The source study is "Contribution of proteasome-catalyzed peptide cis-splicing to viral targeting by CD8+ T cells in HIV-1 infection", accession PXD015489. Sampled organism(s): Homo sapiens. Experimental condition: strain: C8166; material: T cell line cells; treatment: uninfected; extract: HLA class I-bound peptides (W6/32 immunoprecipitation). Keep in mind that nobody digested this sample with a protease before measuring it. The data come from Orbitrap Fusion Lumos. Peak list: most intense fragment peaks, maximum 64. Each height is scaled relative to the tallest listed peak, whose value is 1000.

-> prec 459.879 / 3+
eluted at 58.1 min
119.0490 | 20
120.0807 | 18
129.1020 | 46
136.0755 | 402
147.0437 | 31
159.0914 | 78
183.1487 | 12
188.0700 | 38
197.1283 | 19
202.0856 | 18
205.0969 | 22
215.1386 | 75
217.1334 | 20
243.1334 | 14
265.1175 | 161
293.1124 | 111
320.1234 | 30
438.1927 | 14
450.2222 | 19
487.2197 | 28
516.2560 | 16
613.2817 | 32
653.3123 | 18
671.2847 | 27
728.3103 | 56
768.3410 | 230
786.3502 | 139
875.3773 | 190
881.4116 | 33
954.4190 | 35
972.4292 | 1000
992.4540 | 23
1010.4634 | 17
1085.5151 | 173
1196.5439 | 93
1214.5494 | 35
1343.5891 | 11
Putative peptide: YELPFDRHDW
Reliability: high
Monoisotopic mass: 1376.6149 Da; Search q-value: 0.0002; Observed mass: 1376.615 Da
Fragment assignments:
  120.0807 immonium F
  136.0755 immonium Y
  159.0914 immonium W
  205.0969 y1
  215.1386 int(EL-CO)
  243.1334 int(EL)
  265.1175 a2
  293.1124 b2
  320.1234 y2
  438.1927 y6^2+
  516.2560 int(PFDR)
  613.2817 y4
  653.3123 int(PFDRH)
  728.3103 y5
  768.3410 int(PFDRHD)
  875.3773 y6
  954.4190 y7-H2O
  972.4292 y7
  1085.5151 y8
  1196.5439 y9-H2O
  1214.5494 y9